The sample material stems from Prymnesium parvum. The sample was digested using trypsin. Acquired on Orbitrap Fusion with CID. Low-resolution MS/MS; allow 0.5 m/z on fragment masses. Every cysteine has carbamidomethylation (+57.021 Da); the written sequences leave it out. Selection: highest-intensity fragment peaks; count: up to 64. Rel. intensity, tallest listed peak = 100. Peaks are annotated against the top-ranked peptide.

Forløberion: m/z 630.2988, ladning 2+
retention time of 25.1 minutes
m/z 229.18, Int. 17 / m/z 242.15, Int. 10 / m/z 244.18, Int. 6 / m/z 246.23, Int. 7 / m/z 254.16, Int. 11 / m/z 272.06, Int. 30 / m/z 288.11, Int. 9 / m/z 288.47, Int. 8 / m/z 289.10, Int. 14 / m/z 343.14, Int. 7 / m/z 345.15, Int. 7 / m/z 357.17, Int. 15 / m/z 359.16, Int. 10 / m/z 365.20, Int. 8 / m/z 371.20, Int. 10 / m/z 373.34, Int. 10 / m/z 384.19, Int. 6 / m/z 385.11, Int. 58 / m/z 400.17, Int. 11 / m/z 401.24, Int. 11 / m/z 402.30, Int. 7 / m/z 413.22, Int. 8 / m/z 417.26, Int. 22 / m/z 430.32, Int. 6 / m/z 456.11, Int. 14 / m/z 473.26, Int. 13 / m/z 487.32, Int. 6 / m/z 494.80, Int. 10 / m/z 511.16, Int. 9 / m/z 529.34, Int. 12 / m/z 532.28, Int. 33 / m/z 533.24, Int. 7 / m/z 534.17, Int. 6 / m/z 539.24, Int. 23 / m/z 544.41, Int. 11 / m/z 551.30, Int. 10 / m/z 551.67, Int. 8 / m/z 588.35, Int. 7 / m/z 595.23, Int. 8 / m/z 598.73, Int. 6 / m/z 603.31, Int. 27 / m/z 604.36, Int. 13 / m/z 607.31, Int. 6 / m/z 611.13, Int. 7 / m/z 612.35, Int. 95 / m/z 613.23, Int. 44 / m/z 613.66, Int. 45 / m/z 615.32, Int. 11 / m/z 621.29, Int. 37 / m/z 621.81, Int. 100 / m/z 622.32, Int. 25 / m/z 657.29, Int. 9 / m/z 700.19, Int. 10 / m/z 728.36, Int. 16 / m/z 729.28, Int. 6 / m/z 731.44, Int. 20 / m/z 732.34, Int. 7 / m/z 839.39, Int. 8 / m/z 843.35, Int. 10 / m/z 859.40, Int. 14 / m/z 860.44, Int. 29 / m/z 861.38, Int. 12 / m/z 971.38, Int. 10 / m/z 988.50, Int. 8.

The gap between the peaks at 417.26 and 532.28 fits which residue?
The spacing of 115.02 matches aspartate (D), whose residue mass is 115.03.

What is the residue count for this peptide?
Residues: 12.

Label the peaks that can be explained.
244.18 a3, 254.16 b3-H2O, 272.06 b3, 289.10 y2, 343.14 y3-NH3, 400.17 b4, 417.26 y4, 494.80 y9 2+, 529.34 b5, 532.28 y5, 533.24 y5 13C, 551.30 y10 2+, 603.31 y6, 604.36 y6 13C, 621.29 prec-H2O 2+, 657.29 b6, 728.36 b7, 729.28 b7 13C, 731.44 y7, 732.34 y7 13C, 843.35 b8 or y8-NH3, 860.44 y8, 861.38 y8 13C, 971.38 b10, 988.50 y9

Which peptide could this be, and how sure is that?
ASLQEQADGANR 99%

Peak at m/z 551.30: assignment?
At m/z 551.30: y10 2+, corresponding to the last 10 residues (LQEQADGANR), charge 2+.

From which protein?
SAM-dependent MTase RsmB/NOP-type domain-containing protein (AB1Y20_014854, A0AB34JZP9), residues 97 to 108.